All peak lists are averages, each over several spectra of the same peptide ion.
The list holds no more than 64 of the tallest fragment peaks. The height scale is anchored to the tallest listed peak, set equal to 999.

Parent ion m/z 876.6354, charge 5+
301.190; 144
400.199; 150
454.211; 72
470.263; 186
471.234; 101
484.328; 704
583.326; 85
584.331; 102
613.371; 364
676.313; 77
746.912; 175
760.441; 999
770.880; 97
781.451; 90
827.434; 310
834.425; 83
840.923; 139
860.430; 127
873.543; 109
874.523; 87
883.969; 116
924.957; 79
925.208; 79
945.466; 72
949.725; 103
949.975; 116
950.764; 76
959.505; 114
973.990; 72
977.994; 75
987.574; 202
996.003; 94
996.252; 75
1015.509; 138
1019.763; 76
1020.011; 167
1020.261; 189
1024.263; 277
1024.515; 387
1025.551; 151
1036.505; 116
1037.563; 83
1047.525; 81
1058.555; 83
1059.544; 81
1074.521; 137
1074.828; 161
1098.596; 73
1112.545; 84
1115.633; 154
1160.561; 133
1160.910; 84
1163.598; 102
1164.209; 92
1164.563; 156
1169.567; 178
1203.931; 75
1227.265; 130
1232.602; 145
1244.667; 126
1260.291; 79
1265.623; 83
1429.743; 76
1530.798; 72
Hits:
#1 WVNALVSELN(deam)N(deam)KEQHGSQWKFDVHTNAEQNLFEPIVR, leaning, 70%
#2 WVNALVSELNN(deam)KEQ(deam)HGSQWKFDVHTNAEQNLFEPIVR, doubtful, 5%
#3 WVNALVSELN(deam)NKEQ(deam)HGSQWKFDVHTNAEQNLFEPIVR, doubtful, 5%
The doubt is over which residue is modified.
Assigned peaks (best match):
y6	760.441
y4	484.328
y5	613.371
y8	987.574
b30+++	1169.567
y9	1115.633
b3	400.199
y10	1244.667
y15++	883.969
y7	873.543
y19-NH3++	1163.598
b5	584.331
b4	471.234
y29+++	1160.910
y14++	834.425
y12	1429.743
y30+++	1203.931
y9-NH3	1098.596
y13	1530.798
b4-NH3	454.211

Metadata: Material from Escherichia coli was analysed. The data were collected using HCD fragmentation.